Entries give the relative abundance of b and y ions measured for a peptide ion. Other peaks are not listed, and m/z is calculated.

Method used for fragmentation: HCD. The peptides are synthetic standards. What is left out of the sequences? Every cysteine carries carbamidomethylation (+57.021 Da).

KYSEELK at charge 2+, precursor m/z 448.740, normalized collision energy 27
147.113 23 y1
260.197 37 y2
292.166 6 b2
389.239 4 y3
518.282 2 y4
605.314 52 y5
637.283 16 b5
750.367 13 b6
768.377 100 y6

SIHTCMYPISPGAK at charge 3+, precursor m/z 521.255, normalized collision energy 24
147.113 1 y1
201.123 1 b2
335.200 41 y7^2
338.182 1 b3
365.654 6 b6^2
372.224 9 y4
416.732 3 y8^2
447.186 7 b7^2
459.256 15 y5
495.712 4 b8^2
572.340 9 y6
599.261 12 b5
669.393 100 y7
730.301 43 b6
832.456 4 y8
893.364 16 b7

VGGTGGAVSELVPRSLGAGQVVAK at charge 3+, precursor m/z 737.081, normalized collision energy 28
147.113 5 y1
157.097 16 b2
214.119 15 b3
218.150 10 y2
315.166 14 b4
317.218 5 y3
372.188 5 b5
416.287 1 y4
429.209 2 b6
500.246 10 b7
543.325 1 y11^2
591.851 42 y12^2
599.315 7 b8
641.385 18 y13^2
684.367 2 b15^2
686.347 2 b9
697.928 18 y14^2
729.425 6 y8
740.910 2 b16^2
762.449 17 y15^2
805.965 100 y16^2
855.499 68 y17^2
891.018 26 y18^2
897.479 3 b20^2
919.528 47 y19^2
928.473 4 b11
947.013 2 b21^2
948.039 87 y20^2
998.563 12 y21^2
1027.074 17 y22^2
1055.584 37 y23^2
1182.695 4 y12
1394.848 1 y14

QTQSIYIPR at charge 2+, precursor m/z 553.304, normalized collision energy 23
175.119 5 y1
230.114 15 b2
272.172 53 y2
358.172 5 b3
385.256 23 y3
438.751 4 y7^2
445.204 4 b4
489.274 2 y8^2
548.319 100 y4
558.288 3 b5
661.403 24 y5
721.352 3 b6
748.435 50 y6
876.494 35 y7
977.541 5 y8

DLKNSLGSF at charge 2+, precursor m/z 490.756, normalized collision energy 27
166.086 100 y1
229.118 11 b2
253.118 42 y2
310.140 9 y3
336.190 1 b6^2
357.213 3 b3
364.701 3 b7^2
376.701 1 y7^2
408.217 4 b8^2
423.224 2 y4
433.243 1 y8^2
471.256 5 b4
510.256 2 y5
558.288 12 b5
624.299 1 y6
671.372 20 b6
728.394 22 b7
752.394 46 y7
815.426 20 b8

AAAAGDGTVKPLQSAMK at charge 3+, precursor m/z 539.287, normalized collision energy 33
143.081 100 b2
147.113 19 y1
214.119 36 b3
278.153 16 y2
285.156 5 b4
349.190 5 y3
387.713 3 y7^2
436.222 11 y4
451.760 3 y8^2
551.818 2 y10^2
564.281 8 y5
580.329 31 y11^2
590.820 2 b13^2
615.273 1 b8
637.842 14 y12^2
666.353 67 y13^2
677.365 2 y6
701.872 69 y14^2
737.390 100 y15^2
772.909 14 y16^2
774.418 57 y7
902.513 20 y8
1001.581 8 y9
1102.629 2 y10
1159.650 2 y11
1331.699 2 y13

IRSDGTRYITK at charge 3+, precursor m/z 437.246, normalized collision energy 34
147.113 100 y1
248.160 21 y2
270.192 5 b2
357.224 3 b3
393.714 95 b7^2
419.743 14 y7^2
472.251 51 b4
475.246 89 b8^2
520.772 5 y9^2
529.273 7 b5
531.788 55 b9^2
582.312 49 b10^2
630.321 5 b6
838.478 3 y7

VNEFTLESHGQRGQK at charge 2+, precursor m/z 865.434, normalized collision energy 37
147.113 5 y1
214.119 73 b2
343.161 71 b3
449.236 14 y8^2
488.294 5 y4
570.299 5 y10^2
591.277 5 b5
620.823 15 y11^2
673.374 63 y6
694.357 20 y12^2
810.433 42 y7
815.900 5 y14^2
897.465 100 y8
1026.508 70 y9
1139.592 50 y10
1240.639 56 y11
1387.708 25 y12